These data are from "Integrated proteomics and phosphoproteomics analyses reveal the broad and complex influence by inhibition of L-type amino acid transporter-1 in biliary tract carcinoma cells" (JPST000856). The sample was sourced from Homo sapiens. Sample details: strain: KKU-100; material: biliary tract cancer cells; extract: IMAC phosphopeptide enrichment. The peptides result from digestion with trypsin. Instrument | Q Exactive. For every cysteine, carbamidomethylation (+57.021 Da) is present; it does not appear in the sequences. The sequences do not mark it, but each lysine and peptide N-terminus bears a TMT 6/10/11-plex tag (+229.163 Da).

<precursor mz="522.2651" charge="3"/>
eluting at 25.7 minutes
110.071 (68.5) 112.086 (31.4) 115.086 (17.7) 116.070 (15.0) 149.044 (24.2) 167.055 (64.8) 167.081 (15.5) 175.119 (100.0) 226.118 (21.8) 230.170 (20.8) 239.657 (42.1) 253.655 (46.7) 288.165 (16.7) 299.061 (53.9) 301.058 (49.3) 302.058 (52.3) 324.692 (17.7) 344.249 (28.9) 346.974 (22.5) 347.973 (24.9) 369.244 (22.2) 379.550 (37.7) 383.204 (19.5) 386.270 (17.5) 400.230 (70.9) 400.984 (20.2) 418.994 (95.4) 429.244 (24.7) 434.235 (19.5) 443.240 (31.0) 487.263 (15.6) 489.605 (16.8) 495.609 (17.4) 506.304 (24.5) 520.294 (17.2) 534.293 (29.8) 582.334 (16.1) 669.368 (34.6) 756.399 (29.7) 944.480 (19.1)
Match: RHSTSSLS[+79.9663]PQR, medium, 80%; alternatively RHSTSS[+79.9663]LSPQR, very low, 15%
Source protein: Histone-lysine N-methyltransferase 2A (KMT2A, Q03164)
Position in protein: 2194-2204
Measured neutral mass: 1563.773 Da
Fragment assignments, assuming the first: 110.071 is Imm-H, 112.086 is Imm-R-NH3, 175.119 is y1, 226.118 is int(PQ), 230.170 is whole tag, 253.655 is b2-NH3(2+), 383.204 is y3-NH3, 386.270 is b1, 400.230 is y3, 434.235 is b6-H2O(2+), 443.240 is b6(2+), 489.605 is p-H3PO4(3+), 506.304 is b2-NH3, 534.293 is b8-H3PO4(2+), 582.334 is y5-H3PO4, 669.368 is y6-H3PO4, 756.399 is y7-H3PO4, 944.480 is y9-H3PO4